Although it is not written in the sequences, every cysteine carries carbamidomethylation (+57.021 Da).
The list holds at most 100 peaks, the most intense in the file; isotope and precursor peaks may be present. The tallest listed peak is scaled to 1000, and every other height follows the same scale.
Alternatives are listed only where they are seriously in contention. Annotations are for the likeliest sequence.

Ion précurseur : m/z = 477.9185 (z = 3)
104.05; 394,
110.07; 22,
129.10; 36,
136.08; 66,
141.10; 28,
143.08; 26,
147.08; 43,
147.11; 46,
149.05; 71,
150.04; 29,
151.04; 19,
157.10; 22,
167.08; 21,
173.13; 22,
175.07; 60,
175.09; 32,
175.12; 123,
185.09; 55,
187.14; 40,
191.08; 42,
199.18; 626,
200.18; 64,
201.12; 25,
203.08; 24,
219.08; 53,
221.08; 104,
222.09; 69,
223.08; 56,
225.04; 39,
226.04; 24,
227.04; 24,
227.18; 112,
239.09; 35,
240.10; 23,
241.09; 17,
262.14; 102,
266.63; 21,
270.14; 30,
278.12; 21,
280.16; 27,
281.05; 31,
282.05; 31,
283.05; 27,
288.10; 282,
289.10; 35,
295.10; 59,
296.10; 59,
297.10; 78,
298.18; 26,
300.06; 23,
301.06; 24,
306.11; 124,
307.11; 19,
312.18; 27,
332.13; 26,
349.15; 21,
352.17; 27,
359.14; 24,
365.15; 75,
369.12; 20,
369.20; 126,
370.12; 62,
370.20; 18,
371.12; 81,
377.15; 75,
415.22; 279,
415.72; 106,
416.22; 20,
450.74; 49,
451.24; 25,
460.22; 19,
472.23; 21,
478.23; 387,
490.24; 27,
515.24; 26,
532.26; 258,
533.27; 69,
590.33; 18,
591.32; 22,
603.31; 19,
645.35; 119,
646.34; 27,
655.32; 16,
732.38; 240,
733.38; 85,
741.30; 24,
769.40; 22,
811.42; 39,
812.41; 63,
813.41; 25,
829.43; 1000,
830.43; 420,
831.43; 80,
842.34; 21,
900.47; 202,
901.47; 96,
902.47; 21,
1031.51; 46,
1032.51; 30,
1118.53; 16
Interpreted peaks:
mz,ion
104.05,Imm-M
110.07,Imm-H
136.08,Imm-Y
147.08,int. SS-CO
157.10,int. PS-CO
167.08,int. PS-H2O
173.13,int. IS-CO
175.07,int. SS
175.09,int. MA-CO
175.12,y1
185.09,int. PS
191.08,int. SM-CO
199.18,a2
200.18,a2 iso1
201.12,int. IS
203.08,int. MA
219.08,int. SM
227.18,b2
266.63,y4^2
280.16,int. PSI-H2O
288.10,int. SSM-H2O
289.10,int. SSM-H2O iso1
298.18,int. PSI
306.11,int. SSM
307.11,int. SSM iso1
312.18,y2
352.17,y3-NH3
369.20,y3
370.20,y3 iso1
377.15,int. SSMA
415.22,y7^2
415.72,y7^2 iso1
416.22,y7^2 iso2
450.74,y8^2
451.24,y8^2 iso1
515.24,y4-NH3
532.26,y4
533.27,y4 iso1
645.35,y5
646.34,y5 iso1
655.32,int. PSIYGH
732.38,y6
733.38,y6 iso1
769.40,b8-H2O
811.42,y7-H2O
812.41,y7-NH3
813.41,y7-NH3 iso1
829.43,y7
830.43,y7 iso1
831.43,y7 iso2
1031.51,y9
1032.51,y9 iso1
1118.53,y10
Proposed peptide: IISSMAPSIYGHR (almost certain)
Chemical formula: C63H102N18O18S | Calculated monoisotopic mass: 1430.7340 Da | Precursor error: -0.2 ppm | Bond coverage: 11 of 12 | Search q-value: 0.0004 | Protein match: DNA replication licensing factor MCM2 (MCM2, P29469) | Protein positions: 497-509 | Stretches of unproven order: none

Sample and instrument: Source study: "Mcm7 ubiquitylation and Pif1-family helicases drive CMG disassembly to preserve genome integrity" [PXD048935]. Species of origin: Saccharomyces cerevisiae. Sample details: strain: W303 background; material: cell extract immunoprecipitate; time: mid S-phase; extract: IgG immunoprecipitation, gel lane cut into 40 slices. Protease used: trypsin. The instrument used was Orbitrap Exploris 480.